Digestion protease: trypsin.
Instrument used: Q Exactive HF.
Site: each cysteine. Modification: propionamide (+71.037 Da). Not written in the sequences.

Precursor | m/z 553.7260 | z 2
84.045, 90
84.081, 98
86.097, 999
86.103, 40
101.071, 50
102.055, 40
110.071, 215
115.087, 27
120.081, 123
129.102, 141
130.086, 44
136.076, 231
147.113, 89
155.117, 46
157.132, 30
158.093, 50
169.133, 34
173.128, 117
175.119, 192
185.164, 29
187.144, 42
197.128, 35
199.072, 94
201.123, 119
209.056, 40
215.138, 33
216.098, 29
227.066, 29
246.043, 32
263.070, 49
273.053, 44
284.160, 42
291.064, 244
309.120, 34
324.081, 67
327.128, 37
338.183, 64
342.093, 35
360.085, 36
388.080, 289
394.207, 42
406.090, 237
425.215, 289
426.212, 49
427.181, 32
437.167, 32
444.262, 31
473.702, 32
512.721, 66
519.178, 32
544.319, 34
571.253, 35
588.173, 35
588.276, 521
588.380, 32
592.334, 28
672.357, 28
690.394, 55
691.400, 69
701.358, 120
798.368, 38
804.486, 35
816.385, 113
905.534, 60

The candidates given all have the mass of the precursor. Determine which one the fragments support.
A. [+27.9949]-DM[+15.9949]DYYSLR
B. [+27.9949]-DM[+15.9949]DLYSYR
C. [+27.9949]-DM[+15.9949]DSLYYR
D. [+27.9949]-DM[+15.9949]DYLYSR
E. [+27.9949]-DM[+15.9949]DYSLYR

B: [+27.9949]-DM[+15.9949]DLYSYR. Series b and y, matched ions: 5 for A, 9 for B, 6 for C, 6 for D and 6 for E.

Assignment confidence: 0.85
Assignments: 175.119 (y1 +R); 338.183 (y2 +Y); 425.215 (y3 +S); 588.276 (y4 +Y); 701.358 (y5 +L); 816.385 (y6 +D); 291.064 (b2 +[+27.9949]-DM[+15.9949]); 406.090 (b3 +D); 519.178 (b4 +L); 158.093 (y1-NH3); 571.253 (y4-NH3); 798.368 (y6-H2O); 473.702 (y7-NH3++); 227.066 (b2-CH4SO); 273.053 (b2-H2O); 342.093 (b3-CH4SO); 388.080 (b3-H2O); 263.070 (a2); 86.097 (imm. L/I); 136.076 (imm. Y)